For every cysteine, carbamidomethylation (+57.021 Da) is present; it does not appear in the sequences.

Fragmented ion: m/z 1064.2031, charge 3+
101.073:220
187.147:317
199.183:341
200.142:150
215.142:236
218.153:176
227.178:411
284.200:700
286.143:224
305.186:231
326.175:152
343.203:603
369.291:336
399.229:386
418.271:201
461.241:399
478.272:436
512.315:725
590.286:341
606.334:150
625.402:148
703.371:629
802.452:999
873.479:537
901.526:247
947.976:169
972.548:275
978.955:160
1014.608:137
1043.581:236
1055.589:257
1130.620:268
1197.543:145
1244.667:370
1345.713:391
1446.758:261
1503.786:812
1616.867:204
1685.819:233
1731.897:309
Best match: MNIINGGSHSDAPIAFQEFM(+15.99)IVPVGAPSFK (tentative, 60%)
Neutral mass: 3189.587 Da
Peak annotations: 478.272 -> y4, 606.334 -> y6, 802.452 -> y8, 901.526 -> y9, 1014.608 -> y10, 1197.543 -> b12, 461.241 -> y4-NH3, 101.073 -> imm. Q

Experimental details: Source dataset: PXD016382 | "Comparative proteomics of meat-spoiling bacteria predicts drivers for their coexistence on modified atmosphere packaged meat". The sample was digested using trypsin. How were the spectra acquired? On Q Exactive HF-X, using HCD.